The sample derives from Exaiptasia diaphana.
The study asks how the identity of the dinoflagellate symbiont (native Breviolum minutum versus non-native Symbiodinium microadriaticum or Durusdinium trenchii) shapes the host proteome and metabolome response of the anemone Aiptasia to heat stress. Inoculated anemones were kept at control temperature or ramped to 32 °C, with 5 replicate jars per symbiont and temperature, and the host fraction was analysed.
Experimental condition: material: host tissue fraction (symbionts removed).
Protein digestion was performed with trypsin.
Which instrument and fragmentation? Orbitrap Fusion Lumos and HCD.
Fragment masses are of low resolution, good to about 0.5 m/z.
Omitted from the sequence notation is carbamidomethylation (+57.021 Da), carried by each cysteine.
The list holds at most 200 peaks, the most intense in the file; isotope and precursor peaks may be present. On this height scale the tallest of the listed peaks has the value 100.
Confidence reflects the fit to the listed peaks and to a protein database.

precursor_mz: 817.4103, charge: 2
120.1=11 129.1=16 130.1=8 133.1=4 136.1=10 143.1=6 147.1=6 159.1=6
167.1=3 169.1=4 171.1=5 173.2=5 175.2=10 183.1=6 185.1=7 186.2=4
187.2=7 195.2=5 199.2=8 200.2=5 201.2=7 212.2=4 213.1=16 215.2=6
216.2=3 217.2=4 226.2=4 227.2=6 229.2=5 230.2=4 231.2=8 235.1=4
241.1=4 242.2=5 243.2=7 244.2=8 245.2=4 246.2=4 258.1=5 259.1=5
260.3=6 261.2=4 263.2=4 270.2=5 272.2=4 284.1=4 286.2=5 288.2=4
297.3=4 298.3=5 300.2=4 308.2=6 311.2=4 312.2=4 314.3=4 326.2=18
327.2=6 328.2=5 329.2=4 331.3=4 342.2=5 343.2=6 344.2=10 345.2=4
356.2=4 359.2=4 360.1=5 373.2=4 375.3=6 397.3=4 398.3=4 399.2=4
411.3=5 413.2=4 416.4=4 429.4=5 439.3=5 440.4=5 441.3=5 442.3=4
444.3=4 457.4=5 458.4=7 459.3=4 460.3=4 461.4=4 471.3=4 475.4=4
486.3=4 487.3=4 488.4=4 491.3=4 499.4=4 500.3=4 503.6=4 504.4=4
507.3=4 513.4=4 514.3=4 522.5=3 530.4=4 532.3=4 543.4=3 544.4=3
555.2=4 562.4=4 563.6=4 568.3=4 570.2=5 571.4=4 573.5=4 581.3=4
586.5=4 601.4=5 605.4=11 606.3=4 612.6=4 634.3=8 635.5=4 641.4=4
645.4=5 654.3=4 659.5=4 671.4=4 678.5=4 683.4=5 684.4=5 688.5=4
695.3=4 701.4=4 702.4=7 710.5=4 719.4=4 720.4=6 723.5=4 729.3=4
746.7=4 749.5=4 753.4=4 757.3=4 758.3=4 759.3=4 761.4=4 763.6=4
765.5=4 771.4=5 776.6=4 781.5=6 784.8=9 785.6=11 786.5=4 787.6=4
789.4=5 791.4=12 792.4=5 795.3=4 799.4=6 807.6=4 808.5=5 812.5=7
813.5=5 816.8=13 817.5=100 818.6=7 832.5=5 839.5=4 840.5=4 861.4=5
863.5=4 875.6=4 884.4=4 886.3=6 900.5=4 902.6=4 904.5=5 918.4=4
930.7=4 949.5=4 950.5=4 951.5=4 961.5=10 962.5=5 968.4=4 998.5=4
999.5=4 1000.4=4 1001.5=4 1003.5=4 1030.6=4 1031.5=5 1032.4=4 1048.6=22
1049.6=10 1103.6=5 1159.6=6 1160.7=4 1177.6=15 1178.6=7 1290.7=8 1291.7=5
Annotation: 129.1 y1-H2O+, 147.1 y1+, 213.1 b2-H2O+, 231.2 b2+, 260.3 y2+, 326.2 b3-H2O+, 344.2 b3+, 375.3 y3+, 439.3 b4-H2O+, 457.4 b4+, 568.3 b5-H2O+, 605.4 y5+, 606.3 y5+ isotope, 645.4 a6+, 720.4 y6+, 791.4 y7+, 792.4 y7+ isotope, 808.5 precursor-H2O++, 904.5 y8+, 961.5 y9+, 962.5 y9+ isotope, 1048.6 y10+, 1049.6 y10+ isotope, 1177.6 y11+, 1178.6 y11+ isotope, 1290.7 y12+, 1291.7 y12+ isotope
Peptide call: ETLLESGLADTEDIK (confidence 99%)
Modified residues: none
Chemical formula: C69H116N16O29
Calculated monoisotopic mass: 1632.8094 Da
Error: -2.1 ppm
Bond coverage: 12 of 14
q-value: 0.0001
Neutral mass: 1632.806 Da
Residues the ladder does not order: E1-T2, T11-E12